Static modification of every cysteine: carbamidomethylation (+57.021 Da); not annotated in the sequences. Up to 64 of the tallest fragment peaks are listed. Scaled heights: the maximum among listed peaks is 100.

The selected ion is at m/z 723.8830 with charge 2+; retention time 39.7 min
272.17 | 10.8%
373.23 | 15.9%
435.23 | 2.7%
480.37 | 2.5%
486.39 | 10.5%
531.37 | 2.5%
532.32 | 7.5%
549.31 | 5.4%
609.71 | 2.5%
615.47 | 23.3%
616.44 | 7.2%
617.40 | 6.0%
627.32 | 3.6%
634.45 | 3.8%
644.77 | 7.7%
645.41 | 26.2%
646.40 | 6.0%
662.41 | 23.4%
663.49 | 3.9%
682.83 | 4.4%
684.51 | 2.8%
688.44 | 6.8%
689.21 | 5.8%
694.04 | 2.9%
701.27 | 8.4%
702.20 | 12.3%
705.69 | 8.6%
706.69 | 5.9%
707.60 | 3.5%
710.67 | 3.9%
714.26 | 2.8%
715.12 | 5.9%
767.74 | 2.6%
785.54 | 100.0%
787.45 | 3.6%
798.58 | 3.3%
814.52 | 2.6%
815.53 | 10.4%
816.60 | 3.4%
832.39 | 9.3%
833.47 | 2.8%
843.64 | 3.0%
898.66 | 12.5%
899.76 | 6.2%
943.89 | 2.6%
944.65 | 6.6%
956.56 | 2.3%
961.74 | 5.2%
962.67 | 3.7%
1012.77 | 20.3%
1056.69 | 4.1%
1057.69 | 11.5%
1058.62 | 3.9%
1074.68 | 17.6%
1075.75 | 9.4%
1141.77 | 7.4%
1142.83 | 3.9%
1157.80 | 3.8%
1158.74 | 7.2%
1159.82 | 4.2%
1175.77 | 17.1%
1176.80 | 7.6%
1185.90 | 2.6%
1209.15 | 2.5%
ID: TGFENIGLELTPR
Certainty: confident, 99%
Chemical formula: C64H103N17O21
Theoretical neutral mass: 1445.7514 Da
Intensity explained: 76%
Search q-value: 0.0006
From protein: Dihydrolipoyl dehydrogenase (lpdA, A0AAE2EIN0)
Position in protein: 401-413
Peptide ends: one end was not made by the enzyme
Order not fixed by the main ion series: T1-F3, G7-L8, P12-R13
Explained peaks:
ion	m/z
y_2+	272.17
y_3+	373.23
b_4+	435.23
y_4+	486.39
b_5-H2O+	531.37
b_5-NH3+	532.32
b_5+	549.31
y_5+	615.47
y_5+ isotope	616.44
a_6+	634.45
b_6-NH3+	645.41
b_6-NH3+ isotope	646.40
b_6+	662.41
b_6+ isotope	663.49
parent-H2O++	715.12
y_7+	785.54
b_8-H2O+	814.52
b_8-NH3+	815.53
b_8-NH3+ isotope	816.60
b_8+	832.39
b_8+ isotope	833.47
y_8+	898.66
y_8+ isotope	899.76
y_9+	1012.77
b_10-H2O+	1056.69
b_10-NH3+	1057.69
b_10-NH3+ isotope	1058.62
b_10+	1074.68
b_10+ isotope	1075.75
y_10+	1141.77
y_10+ isotope	1142.83
b_11-NH3+	1158.74
b_11-NH3+ isotope	1159.82
b_11+	1175.77
b_11+ isotope	1176.80

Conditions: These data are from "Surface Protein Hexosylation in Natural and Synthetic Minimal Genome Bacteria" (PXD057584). Species in the dataset: Mycoplasmoides genitalium G37 and Mycoplasma mycoides subsp. capri str. GM12. Cleavage enzyme: trypsin. The peptides were measured on LTQ Orbitrap Velos Pro. Fragment tolerance: 0.5 m/z.